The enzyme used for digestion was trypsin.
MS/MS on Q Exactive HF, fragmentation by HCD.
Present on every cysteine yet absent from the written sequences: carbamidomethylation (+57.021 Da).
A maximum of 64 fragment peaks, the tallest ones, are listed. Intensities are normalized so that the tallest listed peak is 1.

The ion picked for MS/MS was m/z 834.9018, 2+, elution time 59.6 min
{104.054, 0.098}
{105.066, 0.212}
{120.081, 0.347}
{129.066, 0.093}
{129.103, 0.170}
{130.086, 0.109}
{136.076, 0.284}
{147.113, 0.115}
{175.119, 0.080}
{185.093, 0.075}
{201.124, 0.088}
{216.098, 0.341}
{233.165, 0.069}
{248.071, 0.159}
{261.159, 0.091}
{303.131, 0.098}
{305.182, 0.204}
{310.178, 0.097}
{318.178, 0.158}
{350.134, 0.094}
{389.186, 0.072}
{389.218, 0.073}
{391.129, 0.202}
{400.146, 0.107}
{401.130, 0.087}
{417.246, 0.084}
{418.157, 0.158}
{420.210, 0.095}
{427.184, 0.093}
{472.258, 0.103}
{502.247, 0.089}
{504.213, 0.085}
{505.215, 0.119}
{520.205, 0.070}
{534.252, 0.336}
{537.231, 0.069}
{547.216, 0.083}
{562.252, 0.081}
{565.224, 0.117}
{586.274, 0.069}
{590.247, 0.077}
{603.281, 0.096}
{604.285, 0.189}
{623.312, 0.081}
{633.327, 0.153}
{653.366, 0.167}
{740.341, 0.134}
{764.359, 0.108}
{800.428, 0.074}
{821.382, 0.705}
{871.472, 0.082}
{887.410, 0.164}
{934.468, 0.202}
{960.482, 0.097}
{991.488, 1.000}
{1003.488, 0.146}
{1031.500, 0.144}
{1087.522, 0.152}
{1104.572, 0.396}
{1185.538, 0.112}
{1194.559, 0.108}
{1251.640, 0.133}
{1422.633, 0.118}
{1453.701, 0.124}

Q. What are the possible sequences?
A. TNSDFLGLGMVNDGTK
Chance of being right: 0.99

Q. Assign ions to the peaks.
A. {"Imm-M": 104.054, "Imm-F": 120.081, "y1-H2O": 129.103, "y1-NH3": 130.086, "y1": 147.113, "b2": 216.098, "int FL-CO": 233.165, "int FL": 261.159, "b3": 303.131, "y3": 305.182, "int SDF": 350.134, "b4-H2O": 400.146, "b4-NH3": 401.130, "b4": 418.157, "y4": 420.210, "y5": 534.252, "a5": 537.231, "b5-H2O": 547.216, "b5": 565.224, "y6": 633.327, "y7": 764.359, "y8": 821.382, "y9": 934.468, "y10": 991.488, "y11": 1104.572, "y12": 1251.640, "y14": 1453.701}
Likely co-fragmented peptide: TTSGEYCAFPFVYK (2+, m/z 835.38): y2 310.178, y5 653.366, y7 871.472, y8 1031.500, y9 1194.559